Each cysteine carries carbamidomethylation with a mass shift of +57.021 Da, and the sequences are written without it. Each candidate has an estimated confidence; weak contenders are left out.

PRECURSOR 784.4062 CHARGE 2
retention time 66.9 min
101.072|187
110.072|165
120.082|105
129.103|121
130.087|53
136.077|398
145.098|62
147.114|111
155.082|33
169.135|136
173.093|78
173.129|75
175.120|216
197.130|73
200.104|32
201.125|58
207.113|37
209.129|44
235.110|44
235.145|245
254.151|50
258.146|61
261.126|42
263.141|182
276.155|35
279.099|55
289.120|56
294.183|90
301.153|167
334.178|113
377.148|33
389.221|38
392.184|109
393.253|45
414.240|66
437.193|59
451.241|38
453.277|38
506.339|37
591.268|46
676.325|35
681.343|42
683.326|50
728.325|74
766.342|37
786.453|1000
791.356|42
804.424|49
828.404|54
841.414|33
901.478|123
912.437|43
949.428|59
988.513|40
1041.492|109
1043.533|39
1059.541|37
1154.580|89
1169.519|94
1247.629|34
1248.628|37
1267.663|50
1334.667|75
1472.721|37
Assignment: TAQLIEALHAEDEK
Est. probability: 99%
Close rivals: nothing close
Calculated mass: 1566.7890 Da; Precursor mass error: +5.7 ppm; Intensity explained: 27%; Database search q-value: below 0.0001; Source protein: tRNA (Cytosine-5-)-methyltransferase (CAALFM_CR04300WA, A0A1D8PSR2); Organism: Candida albicans
Fragment assignments: 101.072 imm. Q; 110.072 imm. H; 129.103 y1-H2O; 130.087 y1-NH3; 145.098 a2; 147.114 y1; 155.082 b2-H2O; 173.093 b2; 258.146 y2-H2O; 276.155 y2; 301.153 b3; 414.240 b4; 591.268 y5; 728.325 y6; 841.414 y7; 912.437 y8; 1041.492 y9; 1154.580 y10; 1267.663 y11
Further peaks fit a co-eluting peptide: VYAVTTELHSSTASPGSTAVVDR [z=3] - 175.120 y1; 263.141 b2; 334.178 b3; 804.424 y8; 901.478 y9; 988.513 y10; 1247.629 y13; 1334.667 y14

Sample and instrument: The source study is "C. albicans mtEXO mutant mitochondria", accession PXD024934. The sample derives from Candida albicans. Sample details: material: isolated mitochondria; extract: FASP trypsin digest. Protein digestion was performed with trypsin. Run on LTQ Orbitrap Elite, fragmented with HCD.